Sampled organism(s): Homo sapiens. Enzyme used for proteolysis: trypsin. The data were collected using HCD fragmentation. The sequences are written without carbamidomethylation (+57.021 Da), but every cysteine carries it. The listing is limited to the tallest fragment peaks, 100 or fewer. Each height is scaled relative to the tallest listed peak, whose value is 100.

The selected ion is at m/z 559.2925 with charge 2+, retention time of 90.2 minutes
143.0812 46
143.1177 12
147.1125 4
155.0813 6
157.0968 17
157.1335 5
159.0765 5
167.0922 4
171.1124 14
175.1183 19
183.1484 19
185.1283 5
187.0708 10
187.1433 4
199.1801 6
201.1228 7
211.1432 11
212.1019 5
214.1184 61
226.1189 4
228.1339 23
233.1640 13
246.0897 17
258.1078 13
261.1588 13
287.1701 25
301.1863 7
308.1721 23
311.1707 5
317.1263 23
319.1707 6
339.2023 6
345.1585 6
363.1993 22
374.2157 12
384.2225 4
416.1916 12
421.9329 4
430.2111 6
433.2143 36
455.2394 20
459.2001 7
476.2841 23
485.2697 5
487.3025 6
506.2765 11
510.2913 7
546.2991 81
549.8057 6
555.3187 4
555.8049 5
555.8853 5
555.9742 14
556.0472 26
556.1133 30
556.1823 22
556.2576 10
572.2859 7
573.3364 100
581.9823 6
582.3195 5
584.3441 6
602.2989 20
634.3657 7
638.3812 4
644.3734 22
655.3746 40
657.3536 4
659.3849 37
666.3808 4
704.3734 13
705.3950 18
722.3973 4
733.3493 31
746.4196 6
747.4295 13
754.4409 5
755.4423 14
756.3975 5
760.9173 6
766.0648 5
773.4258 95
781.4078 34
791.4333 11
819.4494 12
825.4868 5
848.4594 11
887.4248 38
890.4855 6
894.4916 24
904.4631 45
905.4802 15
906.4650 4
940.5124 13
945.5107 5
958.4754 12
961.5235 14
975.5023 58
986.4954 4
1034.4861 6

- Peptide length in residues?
  Residues: 10.

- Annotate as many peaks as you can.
  y1 +R at 175.1183, y3 +SG at 319.1707, y4 +N at 433.2143, y5 +L at 546.2991, y6 +I at 659.3849, y7 +N at 773.4258, y8 +M at 904.4631, y9 +A at 975.5023, b1 +(+43.01)-V at 143.0812, b2 +A at 214.1184, b3 +M at 345.1585, b4 +N at 459.2001, b5 +I at 572.2859, y4-NH3 at 416.1916, y7-NH3 at 756.3975, y9-NH3 at 958.4754, b7-H2O at 781.4078, AMN internal at 317.1263, AMNI internal at 430.2111

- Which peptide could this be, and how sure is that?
  1. (+43.01)-VAMNILNSGR - almost certain, 99%

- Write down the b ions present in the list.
  b1, b2, b3, b4 and b5.

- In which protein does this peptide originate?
  Complex I assembly factor ACAD9, mitochondrial (ACAD9, Q9H845), residues 295 to 304.

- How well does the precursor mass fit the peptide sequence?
  Referenced to the computed m/z of 559.2928, the error is -0.5 ppm.